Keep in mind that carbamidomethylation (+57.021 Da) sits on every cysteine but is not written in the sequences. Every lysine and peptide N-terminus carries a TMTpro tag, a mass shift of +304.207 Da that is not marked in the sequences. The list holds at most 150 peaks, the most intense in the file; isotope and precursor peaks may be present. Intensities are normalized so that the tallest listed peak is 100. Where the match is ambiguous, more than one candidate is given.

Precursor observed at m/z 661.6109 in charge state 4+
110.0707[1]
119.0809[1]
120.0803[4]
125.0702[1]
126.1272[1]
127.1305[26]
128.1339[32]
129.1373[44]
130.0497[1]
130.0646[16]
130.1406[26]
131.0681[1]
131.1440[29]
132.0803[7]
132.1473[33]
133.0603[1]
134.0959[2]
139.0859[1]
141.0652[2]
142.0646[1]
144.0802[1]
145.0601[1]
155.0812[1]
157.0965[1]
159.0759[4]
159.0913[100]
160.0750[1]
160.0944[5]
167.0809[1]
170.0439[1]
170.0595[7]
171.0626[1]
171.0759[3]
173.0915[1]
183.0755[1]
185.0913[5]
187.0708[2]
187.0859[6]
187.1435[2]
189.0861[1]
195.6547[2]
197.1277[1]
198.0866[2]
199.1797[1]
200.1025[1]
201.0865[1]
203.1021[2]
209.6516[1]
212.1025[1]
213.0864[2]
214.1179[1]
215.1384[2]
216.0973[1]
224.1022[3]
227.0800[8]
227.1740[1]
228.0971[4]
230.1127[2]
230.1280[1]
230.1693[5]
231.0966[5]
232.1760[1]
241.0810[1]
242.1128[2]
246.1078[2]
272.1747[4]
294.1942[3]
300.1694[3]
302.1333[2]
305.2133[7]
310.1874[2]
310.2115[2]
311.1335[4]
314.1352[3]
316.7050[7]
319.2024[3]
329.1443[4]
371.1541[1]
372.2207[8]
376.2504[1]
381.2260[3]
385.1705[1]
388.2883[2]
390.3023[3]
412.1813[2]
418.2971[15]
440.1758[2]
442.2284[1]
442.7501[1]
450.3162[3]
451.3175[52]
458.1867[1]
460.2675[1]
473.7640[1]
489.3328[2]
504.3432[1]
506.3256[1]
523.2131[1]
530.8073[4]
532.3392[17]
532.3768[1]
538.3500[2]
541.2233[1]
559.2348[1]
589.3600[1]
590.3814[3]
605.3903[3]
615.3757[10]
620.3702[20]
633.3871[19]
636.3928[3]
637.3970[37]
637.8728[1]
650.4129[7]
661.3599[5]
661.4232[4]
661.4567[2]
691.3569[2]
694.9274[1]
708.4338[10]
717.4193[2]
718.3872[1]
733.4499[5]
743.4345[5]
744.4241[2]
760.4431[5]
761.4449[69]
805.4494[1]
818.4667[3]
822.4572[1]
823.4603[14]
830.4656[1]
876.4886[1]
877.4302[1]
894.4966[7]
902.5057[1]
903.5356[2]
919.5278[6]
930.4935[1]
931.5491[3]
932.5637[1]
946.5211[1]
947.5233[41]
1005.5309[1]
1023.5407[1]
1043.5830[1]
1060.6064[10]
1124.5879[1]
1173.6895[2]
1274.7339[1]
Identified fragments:
126.1272 → reporter
127.1305 → reporter
128.1339 → reporter
129.1373 → reporter
130.1406 → reporter
131.1440 → reporter
132.1473 → reporter
141.0652 → int(GT-H2O)
145.0601 → int(SG)
159.0759 → int(GT)
159.0913 → Imm-W
160.0944 → Imm-W 13C
171.0759 → int(TS-H2O)
173.0915 → int(EA-CO)
183.0755 → int(EA-H2O)
185.0913 → int(TT-H2O)
187.0708 → int(AN(deam))
187.1435 → int(LT-CO)
189.0861 → int(TS)
197.1277 → int(LT-H2O)
198.0866 → int(NT-H2O)
199.1797 → int(LL-CO)
201.0865 → int(EA)
203.1021 → int(TT)
212.1025 → int(TQ-H2O)
213.0864 → int(TE-H2O)
215.1384 → int(LT)
216.0973 → int(NT)
227.1740 → int(LL)
228.0971 → int(TSG-H2O)
230.1127 → int(TQ)
231.0966 → int(TE)
246.1078 → int(TSG)
272.1747 → int(WL-CO)
300.1694 → int(WL)
302.1333 → int(TEA)
305.2133 → intact tag
319.2024 → y(2) 2+
390.3023 → a(1)
418.2971 → b(1)
451.3175 → y(1)
504.3432 → a(2)
532.3392 → b(2)
605.3903 → a(3)
615.3757 → b(3)-H2O
620.3702 → y(2)-NH3
633.3871 → b(3)
637.3970 → y(2)
708.4338 → y(3)
733.4499 → a(4)
743.4345 → b(4)-H2O
744.4241 → b(4)-NH3
761.4449 → b(4)
805.4494 → y(4)-H2O
823.4603 → y(4)
894.4966 → y(5)
919.5278 → a(5)
930.4935 → b(5)-NH3
947.5233 → b(5)
1005.5309 → y(6)-H2O
1023.5407 → y(6)
1043.5830 → b(6)-NH3
1060.6064 → b(6)
1124.5879 → y(7)
1173.6895 → b(7)
1274.7339 → b(8)
Hits: {"INTQWLLTSGTTEAN(deam)AWK": "99%"}
Precursor mass error: -2.1 ppm | Bond coverage: 15 of 17 | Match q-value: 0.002 | From protein: Streptavidin (P22629) | Position in protein: 128-145 | Taxon: Streptomyces avidinii | Precursor neutral mass: 2642.414 Da | Residues the ladder does not order: S9-T11

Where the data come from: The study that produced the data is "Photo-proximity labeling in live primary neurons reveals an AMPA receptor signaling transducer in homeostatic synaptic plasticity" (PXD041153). Sample: Rattus norvegicus. Conditions of this sample: material: primary neurons. The protein sample was treated with trypsin for digestion. Mass spectrometer: Orbitrap Exploris 480. Fragment peaks have been charge-reduced to 1+ wherever their charge could be determined.